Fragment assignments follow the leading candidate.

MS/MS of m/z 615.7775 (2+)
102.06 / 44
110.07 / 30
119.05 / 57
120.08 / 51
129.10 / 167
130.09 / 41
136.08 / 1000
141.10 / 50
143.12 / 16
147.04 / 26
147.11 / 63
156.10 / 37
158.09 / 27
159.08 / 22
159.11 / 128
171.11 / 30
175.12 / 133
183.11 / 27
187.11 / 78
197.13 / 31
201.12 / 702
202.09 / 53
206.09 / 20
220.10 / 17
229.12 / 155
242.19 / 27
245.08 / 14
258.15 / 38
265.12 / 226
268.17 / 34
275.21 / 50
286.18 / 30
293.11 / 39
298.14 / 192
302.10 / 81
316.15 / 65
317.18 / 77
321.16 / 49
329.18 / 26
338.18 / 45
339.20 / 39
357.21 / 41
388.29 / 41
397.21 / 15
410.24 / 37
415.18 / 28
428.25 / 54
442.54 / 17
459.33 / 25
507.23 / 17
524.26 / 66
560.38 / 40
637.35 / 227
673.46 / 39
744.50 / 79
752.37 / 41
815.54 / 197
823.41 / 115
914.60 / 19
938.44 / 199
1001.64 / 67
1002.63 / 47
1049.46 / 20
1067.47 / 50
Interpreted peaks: 102.06 imm(E); 136.08 imm(Y); 158.09 y1-NH3; 175.12 y1; 245.08 ED internal; 265.12 a2; 293.11 b2; 302.10 DAD internal; 321.16 y2-NH3; 338.18 y2; 415.18 DADL internal; 507.23 y3-NH3; 524.26 y3; 637.35 y4; 752.37 y5; 823.41 y6; 938.44 y7; 1049.46 y8-H2O; 1067.47 y8
Ranked matches:
#1 YEDADLWYR (prob. 99%)
PTMs: none; Calculated monoisotopic mass: 1229.5353 Da; Precursor mass error: +4.2 ppm; Explained intensity: 44%
Likely co-fragmented peptide: DISVAALTALKK/2 at m/z 615.38, with 147.11 y1; 229.12 b2; 275.21 y2; 316.15 b3; 388.29 y3; 459.33 y4; 560.38 y5; 673.46 y6; 744.50 y7; 815.54 y8; 914.60 y9; 1001.64 y10

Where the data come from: Sample conditions: material: cell pellet. The sample was digested using trypsin. The instrument used was Q Exactive.